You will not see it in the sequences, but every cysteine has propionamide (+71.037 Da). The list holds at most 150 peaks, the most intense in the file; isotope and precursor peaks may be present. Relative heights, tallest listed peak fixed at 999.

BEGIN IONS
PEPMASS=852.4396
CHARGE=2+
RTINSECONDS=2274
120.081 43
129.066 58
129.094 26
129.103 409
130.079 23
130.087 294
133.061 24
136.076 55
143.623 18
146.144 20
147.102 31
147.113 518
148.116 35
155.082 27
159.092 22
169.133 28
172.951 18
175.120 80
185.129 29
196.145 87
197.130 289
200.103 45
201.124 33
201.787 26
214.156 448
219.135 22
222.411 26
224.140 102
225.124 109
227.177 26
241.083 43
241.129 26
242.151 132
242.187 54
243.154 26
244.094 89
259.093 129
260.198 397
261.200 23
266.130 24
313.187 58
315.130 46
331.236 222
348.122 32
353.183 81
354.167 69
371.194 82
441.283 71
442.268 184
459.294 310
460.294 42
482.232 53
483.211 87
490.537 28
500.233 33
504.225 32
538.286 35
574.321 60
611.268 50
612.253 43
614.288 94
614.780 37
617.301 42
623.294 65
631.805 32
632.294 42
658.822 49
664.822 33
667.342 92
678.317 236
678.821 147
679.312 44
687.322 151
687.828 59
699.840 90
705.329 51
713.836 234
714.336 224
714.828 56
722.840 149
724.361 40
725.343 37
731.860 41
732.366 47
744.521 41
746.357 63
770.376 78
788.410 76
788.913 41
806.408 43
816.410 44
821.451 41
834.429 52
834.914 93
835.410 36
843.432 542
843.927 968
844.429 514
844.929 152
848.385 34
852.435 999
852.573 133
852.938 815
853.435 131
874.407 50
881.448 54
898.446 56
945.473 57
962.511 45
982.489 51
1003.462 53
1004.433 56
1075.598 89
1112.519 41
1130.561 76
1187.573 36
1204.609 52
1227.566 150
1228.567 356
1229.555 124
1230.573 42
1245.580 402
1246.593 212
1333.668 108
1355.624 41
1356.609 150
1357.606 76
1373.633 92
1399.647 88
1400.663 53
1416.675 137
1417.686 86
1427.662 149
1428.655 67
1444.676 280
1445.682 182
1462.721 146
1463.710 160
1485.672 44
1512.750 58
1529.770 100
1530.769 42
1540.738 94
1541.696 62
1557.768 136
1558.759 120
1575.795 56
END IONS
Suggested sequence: QLEEELRTMDQALK
Estimated confidence: 0.99
Alternatives: none
Modified residues: none
Calculated monoisotopic mass: 1702.8560 Da
Precursor error: +5.1 ppm
Intensity explained: 82%
Precursor neutral mass: 1702.865 Da
Order not fixed by the main ion series: T8-M9
Annotated peaks: y(1) 147.113 | y(2) 260.198 | y(3) 331.236 | y(4) 459.294 | y(5) 574.321 | y(7) 806.408 | y(8) 962.511 | y(9) 1075.598 | y(11) 1333.668 | y(11)^2+ 667.342 | y(12) 1462.721 | y(12)^2+ 731.860 | y(13) 1575.795 | y(13)^2+ 788.410 | b(2) 242.151 | b(3) 371.194 | b(4) 500.233 | b(9) 1130.561 | b(10) 1245.580 | b(10)^2+ 623.294 | b(11) 1373.633 | b(11)^2+ 687.322 | b(12) 1444.676 | b(12)^2+ 722.840 | b(13) 1557.768 | y(1)-18 129.103 | y(1)-17 130.087 | y(2)-18 242.187 | y(4)-18 441.283 | y(4)-17 442.268 | y(8)-17 945.473 | y(11)-17^2+ 658.822 | b(2)-18 224.140 | b(2)-17 225.124 | b(3)-18 353.183 | b(3)-17 354.167 | b(4)-18 482.232 | b(4)-17 483.211 | b(5)-18 611.268 | b(5)-17 612.253 | b(6)-18 724.361 | b(6)-17 725.343 | b(7)-17 881.448 | b(8)-17 982.489 | b(10)-18 1227.566 | b(10)-17 1228.567 | b(10)-18^2+ 614.288 | b(10)-17^2+ 614.780 | b(11)-18 1355.624 | b(11)-17 1356.609 | b(11)-18^2+ 678.317 | b(12)-17 1427.662 | b(12)-18^2+ 713.836 | b(13)-17 1540.738 | b(13)-18^2+ 770.376 | a(2) 214.156 | a(12) 1416.675 | a(13) 1529.770 | p-18^2+ 843.432 | p-17^2+ 843.927 | p^2+ 852.435 | int AL 185.129 | int QA 200.103 | int EE-18 241.083 | int DQ 244.094 | int EE 259.093 | int QAL 313.187 | int DQA 315.130 | int TMD 348.122 | int RTMD 504.225 | y(1) isotope 148.116 | b(2) isotope 243.154 | y(2) isotope 261.200 | y(4) isotope 460.294 | b(11)-18^2+ isotope 678.821 | b(11)^2+ isotope 687.828 | b(12)-18^2+ isotope 714.336 | y(12)^2+ isotope 732.366 | y(13)^2+ isotope 788.913 | p-17^2+ isotope 844.429 | p-17^2+ 2nd isotope 844.929 | p^2+ isotope 852.938 | p^2+ 2nd isotope 853.435 | b(10) isotope 1246.593 | b(11)-17 isotope 1357.606 | a(12) isotope 1417.686 | b(12)-17 isotope 1428.655 | b(12) isotope 1445.682 | a(13) isotope 1530.769 | b(13) isotope 1558.759

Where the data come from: The sample is from Homo sapiens. Conditions of this sample: material: primary hepatic stellate cells; treatment: recombinant His-tagged TSG-6; time: 2 h; extract: anti-His tag co-immunoprecipitation. The digesting enzyme was trypsin. Acquisition details: instrument Orbitrap Fusion, fragmentation HCD.